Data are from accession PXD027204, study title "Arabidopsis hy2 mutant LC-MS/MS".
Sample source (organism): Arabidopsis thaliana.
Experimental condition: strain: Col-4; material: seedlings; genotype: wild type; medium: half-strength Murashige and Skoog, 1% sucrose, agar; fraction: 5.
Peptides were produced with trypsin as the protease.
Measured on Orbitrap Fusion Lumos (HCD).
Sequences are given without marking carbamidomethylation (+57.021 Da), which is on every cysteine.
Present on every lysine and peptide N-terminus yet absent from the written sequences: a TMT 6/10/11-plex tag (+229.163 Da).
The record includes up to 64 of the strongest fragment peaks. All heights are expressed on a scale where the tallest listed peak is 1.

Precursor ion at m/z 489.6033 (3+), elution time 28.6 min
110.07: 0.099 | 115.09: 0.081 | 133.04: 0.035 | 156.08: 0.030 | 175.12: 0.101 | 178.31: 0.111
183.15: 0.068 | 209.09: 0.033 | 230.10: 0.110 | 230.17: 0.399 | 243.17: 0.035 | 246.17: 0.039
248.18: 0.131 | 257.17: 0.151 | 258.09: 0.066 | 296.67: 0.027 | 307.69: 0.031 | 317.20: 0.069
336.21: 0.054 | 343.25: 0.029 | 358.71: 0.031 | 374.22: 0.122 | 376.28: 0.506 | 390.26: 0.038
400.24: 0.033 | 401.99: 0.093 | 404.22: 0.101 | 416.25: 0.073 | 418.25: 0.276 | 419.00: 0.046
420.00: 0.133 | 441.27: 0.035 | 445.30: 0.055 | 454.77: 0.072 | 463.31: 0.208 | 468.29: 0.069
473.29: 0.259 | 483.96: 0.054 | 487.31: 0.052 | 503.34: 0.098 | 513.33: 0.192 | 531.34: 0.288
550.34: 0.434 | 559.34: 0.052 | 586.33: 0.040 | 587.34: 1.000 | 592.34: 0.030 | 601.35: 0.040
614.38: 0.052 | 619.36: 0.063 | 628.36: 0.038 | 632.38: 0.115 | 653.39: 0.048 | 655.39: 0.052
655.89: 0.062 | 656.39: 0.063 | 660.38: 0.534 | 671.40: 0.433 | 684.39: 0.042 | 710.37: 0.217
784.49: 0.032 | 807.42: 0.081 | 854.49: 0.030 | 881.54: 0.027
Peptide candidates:
#1 STIEPCSSK: 0.99
Formula: C56[13C]8H109N13[15N]2O21S | Precursor error: +1.9 ppm | Share of listed intensity explained: 43% | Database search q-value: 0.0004
Peak assignments: {"133.04": "imm(C(cam))", "230.17": "cleaved tag", "317.20": "b1", "376.28": "y1", "390.26": "a2", "400.24": "b2-H2O", "404.22": "y5^2+", "418.25": "b2", "445.30": "y2-H2O", "463.31": "y2", "503.34": "a3", "531.34": "b3", "550.34": "y3", "632.38": "a4", "660.38": "b4", "710.37": "y4", "807.42": "y5"}
Probably mixed in: SGVNPIGTHK [z=3] - b2 374.22, b3 473.29, y2 513.33, b4 587.34, y3 614.38, y4 671.40, b5 684.39, y5 784.49, b7 854.49, y6 881.54